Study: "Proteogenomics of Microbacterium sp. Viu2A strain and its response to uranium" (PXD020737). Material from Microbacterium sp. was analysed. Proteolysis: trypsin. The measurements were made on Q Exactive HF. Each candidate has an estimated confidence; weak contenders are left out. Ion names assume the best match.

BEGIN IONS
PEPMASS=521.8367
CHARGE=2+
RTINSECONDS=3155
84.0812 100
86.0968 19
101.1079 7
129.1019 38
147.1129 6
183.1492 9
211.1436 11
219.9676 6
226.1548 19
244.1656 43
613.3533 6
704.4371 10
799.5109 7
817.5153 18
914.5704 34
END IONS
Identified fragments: K-NH3 immonium (84.0812), y2 (244.1656), y1-H2O (129.1019), y8 (914.5704), b2 (226.1548), L/I immonium (86.0968), y7 (817.5153), int PL (211.1436), y6 (704.4371), int PL-CO (183.1492), a1 (101.1079), b7 (799.5109), y1 (147.1129)
Putative peptide: KPLIVFTPK
Match probability: 99%
PTMs: none | Cleavages seen: 5 of 8 | Observed mass: 1041.659 Da | Residues whose order the peaks leave open: I4-T7